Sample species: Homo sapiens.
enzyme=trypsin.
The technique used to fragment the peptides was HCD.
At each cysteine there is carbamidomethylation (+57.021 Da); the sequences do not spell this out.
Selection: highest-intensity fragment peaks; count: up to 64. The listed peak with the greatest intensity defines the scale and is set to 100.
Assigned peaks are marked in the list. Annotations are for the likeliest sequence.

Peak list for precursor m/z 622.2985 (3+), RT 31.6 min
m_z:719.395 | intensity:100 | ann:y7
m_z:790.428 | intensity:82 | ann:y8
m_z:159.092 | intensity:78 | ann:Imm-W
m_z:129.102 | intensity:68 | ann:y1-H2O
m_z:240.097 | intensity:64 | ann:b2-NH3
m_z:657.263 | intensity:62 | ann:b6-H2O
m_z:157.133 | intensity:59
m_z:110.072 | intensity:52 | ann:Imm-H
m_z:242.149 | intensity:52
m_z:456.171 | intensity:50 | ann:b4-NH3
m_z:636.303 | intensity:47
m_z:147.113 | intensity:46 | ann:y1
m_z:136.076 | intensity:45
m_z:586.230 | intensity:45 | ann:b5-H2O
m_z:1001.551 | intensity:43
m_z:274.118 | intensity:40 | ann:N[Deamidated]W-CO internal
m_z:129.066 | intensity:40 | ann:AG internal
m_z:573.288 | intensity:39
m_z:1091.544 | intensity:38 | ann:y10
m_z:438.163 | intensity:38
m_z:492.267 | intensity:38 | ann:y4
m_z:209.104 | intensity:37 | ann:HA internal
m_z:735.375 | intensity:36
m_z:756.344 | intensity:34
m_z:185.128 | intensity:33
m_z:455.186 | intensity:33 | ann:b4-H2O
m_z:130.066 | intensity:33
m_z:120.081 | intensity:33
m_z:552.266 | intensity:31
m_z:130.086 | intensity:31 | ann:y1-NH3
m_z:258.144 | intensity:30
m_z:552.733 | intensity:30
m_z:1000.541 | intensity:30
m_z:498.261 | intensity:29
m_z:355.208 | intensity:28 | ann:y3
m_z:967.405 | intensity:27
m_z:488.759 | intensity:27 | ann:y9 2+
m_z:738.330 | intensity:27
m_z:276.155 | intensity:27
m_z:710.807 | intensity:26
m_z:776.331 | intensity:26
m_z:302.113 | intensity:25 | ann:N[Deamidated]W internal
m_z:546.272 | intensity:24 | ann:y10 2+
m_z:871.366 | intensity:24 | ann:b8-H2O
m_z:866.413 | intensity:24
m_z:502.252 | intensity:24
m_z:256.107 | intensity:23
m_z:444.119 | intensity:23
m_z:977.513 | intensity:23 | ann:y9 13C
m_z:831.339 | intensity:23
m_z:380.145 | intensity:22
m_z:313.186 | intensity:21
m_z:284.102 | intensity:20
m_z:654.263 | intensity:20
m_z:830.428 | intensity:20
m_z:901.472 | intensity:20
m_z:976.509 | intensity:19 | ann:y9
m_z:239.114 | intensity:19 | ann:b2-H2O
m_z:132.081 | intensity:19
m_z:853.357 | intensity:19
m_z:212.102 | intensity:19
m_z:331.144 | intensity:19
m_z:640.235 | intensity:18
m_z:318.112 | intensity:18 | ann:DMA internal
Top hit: QQTDMAVN[Deamidated]WAGGLHHAK [strong, 90%]
Molecular formula: C80H121N25O25S | Precursor mass error: +2.7 ppm | Bond coverage: 7 of 16 | Organism: Homo sapiens